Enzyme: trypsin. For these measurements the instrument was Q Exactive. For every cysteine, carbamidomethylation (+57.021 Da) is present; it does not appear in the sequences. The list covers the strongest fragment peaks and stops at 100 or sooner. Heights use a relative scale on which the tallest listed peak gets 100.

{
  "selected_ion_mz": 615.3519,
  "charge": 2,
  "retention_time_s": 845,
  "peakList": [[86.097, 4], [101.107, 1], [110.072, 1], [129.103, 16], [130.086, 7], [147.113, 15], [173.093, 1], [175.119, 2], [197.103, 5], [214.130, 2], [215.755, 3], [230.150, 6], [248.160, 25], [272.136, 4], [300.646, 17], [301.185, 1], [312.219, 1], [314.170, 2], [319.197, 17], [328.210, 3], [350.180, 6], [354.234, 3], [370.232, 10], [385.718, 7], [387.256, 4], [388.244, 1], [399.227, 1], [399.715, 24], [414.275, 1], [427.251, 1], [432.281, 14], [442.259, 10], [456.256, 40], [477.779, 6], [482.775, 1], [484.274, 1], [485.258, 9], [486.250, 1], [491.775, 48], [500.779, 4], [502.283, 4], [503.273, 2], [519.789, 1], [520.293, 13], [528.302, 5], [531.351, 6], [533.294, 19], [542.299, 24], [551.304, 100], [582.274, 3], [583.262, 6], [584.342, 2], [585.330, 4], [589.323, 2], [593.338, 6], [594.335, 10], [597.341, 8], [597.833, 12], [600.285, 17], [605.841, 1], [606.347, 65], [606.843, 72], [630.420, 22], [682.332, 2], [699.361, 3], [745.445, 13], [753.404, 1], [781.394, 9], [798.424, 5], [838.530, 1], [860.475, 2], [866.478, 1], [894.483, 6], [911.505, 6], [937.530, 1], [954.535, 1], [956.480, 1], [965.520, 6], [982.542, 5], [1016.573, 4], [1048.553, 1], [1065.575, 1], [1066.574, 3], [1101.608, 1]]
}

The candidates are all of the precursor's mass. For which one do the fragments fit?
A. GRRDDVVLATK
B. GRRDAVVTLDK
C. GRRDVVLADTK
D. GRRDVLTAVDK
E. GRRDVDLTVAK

A = GRRDDVVLATK.

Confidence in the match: 99%
Matched peaks:
m/z 147.113: y1+
m/z 248.160: y2+
m/z 319.197: y3+
m/z 432.281: y4+
m/z 531.351: y5+
m/z 630.420: y6+
m/z 745.445: y7+
m/z 860.475: y8+
m/z 1016.573: y9+
m/z 214.130: b2+
m/z 370.232: b3+
m/z 485.258: b4+
m/z 600.285: b5+
m/z 300.646: b5++
m/z 350.180: b6++
m/z 798.424: b7+
m/z 399.715: b7++
m/z 911.505: b8+
m/z 456.256: b8++
m/z 982.542: b9+
m/z 491.775: b9++
m/z 542.299: b10++
m/z 129.103: y1-H2O+
m/z 130.086: y1-NH3+
m/z 230.150: y2-H2O+
m/z 301.185: y3-H2O+
m/z 414.275: y4-H2O+
m/z 197.103: b2-NH3+
m/z 582.274: b5-H2O+
m/z 583.262: b5-NH3+
m/z 682.332: b6-NH3+
m/z 781.394: b7-NH3+
m/z 894.483: b8-NH3+
m/z 965.520: b9-NH3+
m/z 482.775: b9-H2O++
m/z 1065.575: b10-H2O+
m/z 1066.574: b10-NH3+
m/z 533.294: b10-H2O++
m/z 606.347: precursor-H2O++
m/z 606.843: precursor-NH3++
m/z 173.093: int(AT)
m/z 272.136: int(RD)
m/z 314.170: int(DVV)
m/z 86.097: imm(L/I)
m/z 101.107: imm(K)